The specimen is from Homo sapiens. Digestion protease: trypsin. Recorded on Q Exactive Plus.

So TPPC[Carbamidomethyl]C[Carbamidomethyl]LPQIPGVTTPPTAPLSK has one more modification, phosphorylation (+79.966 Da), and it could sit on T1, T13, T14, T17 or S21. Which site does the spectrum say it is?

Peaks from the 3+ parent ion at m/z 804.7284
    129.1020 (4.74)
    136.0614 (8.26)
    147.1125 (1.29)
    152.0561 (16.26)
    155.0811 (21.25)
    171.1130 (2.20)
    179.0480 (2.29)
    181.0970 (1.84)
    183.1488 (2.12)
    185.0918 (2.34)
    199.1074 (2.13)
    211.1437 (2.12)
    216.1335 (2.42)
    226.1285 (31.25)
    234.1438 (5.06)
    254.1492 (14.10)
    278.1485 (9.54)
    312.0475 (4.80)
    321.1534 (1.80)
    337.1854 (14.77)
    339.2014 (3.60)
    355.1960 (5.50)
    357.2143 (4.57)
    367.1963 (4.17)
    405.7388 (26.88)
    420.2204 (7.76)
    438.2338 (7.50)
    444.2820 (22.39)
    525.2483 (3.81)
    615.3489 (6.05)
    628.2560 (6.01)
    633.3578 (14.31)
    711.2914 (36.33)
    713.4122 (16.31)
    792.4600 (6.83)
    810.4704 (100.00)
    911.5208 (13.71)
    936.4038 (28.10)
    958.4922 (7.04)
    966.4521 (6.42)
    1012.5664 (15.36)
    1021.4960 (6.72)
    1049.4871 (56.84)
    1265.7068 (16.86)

Modification site T1, peptide T[Phospho]PPC[Carbamidomethyl]C[Carbamidomethyl]LPQIPGVTTPPTAPLSK. T1 fits y13^2+ at 633.3578, y10 at 1012.5664 and y13 at 1265.7068; the alternative, T13, fails to. What is seen for y13^2+ at 633.3578, y10 at 1012.5664 and y13 at 1265.7068 fits T1 and does not fit T14. y8^2+ at 405.7388, y8 at 810.4704 and y13 at 1265.7068 can be explained by T1 but not by T17.

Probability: 99%
Annotated peaks: y1 (147.1125), y2 (234.1438), y4 (444.2820), y7 (713.4122), y7^2+ (357.2143), y8 (810.4704), y8^2+ (405.7388), y9 (911.5208), y10 (1012.5664), y13 (1265.7068), y13^2+ (633.3578), y1-H2O (129.1020), y2-H2O (216.1335), y8-H2O (792.4600), b2-H3PO4 (181.0970), b3-H3PO4 (278.1485), b6-H3PO4 (711.2914), b8-H3PO4 (936.4038), b9-H3PO4 (1049.4871), int PG (155.0811), int TP-CO (171.1130), int LP-CO (183.1488), int TP (199.1074), int LP (211.1437), int PGV (254.1492), int LPQ (339.2014), int PGVT (355.1960), int PPTA (367.1963), int PPC[Carbamidomethyl]C[Carbamidomethyl]L (628.2560)